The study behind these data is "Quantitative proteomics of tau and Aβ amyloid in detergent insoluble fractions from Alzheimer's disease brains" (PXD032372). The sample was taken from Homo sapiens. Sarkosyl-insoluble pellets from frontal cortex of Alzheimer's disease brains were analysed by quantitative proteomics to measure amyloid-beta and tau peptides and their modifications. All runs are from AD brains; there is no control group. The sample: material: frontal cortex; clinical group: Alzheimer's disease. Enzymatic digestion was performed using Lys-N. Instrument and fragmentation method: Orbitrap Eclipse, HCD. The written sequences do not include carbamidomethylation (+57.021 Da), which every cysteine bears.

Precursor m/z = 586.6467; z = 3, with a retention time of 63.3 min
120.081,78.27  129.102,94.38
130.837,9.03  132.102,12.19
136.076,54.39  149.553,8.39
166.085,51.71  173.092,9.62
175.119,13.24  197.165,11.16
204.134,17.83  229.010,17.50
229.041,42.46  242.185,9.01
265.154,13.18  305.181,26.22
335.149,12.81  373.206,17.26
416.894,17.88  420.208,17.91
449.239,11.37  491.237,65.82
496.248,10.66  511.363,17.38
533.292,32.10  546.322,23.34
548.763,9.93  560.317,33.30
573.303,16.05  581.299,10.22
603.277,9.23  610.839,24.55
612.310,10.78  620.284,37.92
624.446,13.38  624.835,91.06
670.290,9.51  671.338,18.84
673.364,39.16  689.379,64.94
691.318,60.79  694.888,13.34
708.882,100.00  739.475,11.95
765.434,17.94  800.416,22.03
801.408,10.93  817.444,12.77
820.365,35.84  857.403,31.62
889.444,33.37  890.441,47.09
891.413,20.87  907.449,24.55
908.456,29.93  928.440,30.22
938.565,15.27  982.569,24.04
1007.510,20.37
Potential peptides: {"KLGLVLDQAEAEGVCR": 0.99}
Modified residues: only the fixed ones
Elemental formula: C74H128N22O25S
Precursor mass error: +2.3 ppm
Share of listed intensity explained: 19%
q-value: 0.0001
Measured neutral mass: 1756.918 Da
Matched peaks:
175.119	y1+
242.185	b2+
335.149	y2+
491.237	y4+
511.363	b5+
620.284	y5+
624.446	b6+
691.318	y6+
739.475	b7+
820.365	y7+
891.413	y8+
938.565	b9+
Probable second peptide in the scan: KRLEAELAAHEPAIQGVLDTGK [z=4] - y2+ 204.134, y3+ 305.181, y4+ 420.208, y5+ 533.292, y7+ 689.379, y8+ 817.444, b9+ 982.569